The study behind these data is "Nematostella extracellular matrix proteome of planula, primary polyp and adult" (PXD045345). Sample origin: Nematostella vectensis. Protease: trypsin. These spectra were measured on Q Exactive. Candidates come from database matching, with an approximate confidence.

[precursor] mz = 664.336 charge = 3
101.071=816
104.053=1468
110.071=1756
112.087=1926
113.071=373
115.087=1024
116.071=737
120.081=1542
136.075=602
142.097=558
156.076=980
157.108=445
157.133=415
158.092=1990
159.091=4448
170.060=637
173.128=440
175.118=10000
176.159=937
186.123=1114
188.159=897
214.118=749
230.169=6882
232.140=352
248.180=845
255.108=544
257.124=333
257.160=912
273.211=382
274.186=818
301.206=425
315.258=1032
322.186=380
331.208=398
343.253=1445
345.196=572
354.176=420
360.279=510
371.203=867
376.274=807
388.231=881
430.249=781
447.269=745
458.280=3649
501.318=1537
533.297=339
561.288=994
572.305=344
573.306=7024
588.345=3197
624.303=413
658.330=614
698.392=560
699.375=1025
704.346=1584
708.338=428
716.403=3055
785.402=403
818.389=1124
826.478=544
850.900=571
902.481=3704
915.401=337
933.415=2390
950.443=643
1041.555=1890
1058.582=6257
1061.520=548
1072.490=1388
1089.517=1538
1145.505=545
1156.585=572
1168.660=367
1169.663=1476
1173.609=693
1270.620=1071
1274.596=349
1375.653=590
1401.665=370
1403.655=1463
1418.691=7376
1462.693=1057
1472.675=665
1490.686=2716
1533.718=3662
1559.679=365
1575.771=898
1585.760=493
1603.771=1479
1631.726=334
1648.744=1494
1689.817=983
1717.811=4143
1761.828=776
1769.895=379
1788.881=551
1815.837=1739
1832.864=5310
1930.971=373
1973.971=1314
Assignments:
175.118: y1+ +R
274.186: y2+ +V
388.231: y3+ +N
501.318: y4+ +L
588.345: y5+ +S
716.403: y6+ +Q
902.481: y7+ +W
1058.582: y8+ +R
1173.609: y9+ +D
1418.691: y11+ +MN
1533.718: y12+ +D
1648.744: y13+ +D
343.253: b1+ +[TMT6plex]-L
458.280: b2+ +D
573.306: b3+ +D
704.346: b4+ +M
818.389: b5+ +N
933.415: b6+ +D
1089.517: b7+ +R
1403.655: b9+ +WQ
1490.686: b10+ +S
1603.771: b11+ +L
1717.811: b12+ +N
157.108: y1-H2O+
158.092: y1-NH3+
257.160: y2-NH3+
371.203: y3-NH3+
698.392: y6-H2O+
699.375: y6-NH3+
1041.555: y8-NH3+
1156.585: y9-NH3+
1270.620: y10-NH3+
1401.665: y11-NH3+
1631.726: y13-NH3+
915.401: b6-H2O+
1072.490: b7-NH3+
1472.675: b10-H2O+
1585.760: b11-H2O+
850.900: b12-NH3++
315.258: a1+
1061.520: a7+
1375.653: a9+
1462.693: a10+
1575.771: a11+
1689.817: a12+
658.330: parent-H2O+++
186.123: NV-CO internal
214.118: NV internal
101.071: imm Q
104.053: imm M
112.087: imm R-NH3
159.091: imm W
230.169: tag ion
Call: [TMT6plex]-LDDMNDRWQSLNVR (secure)
Chemical formula: C81[13C]4H136N25[15N]O27S; Bonds covered: 13 of 13; Protein match: Dystrophin (NEMVEDRAFT_v1g105253, A7S5C8); Location: 40-53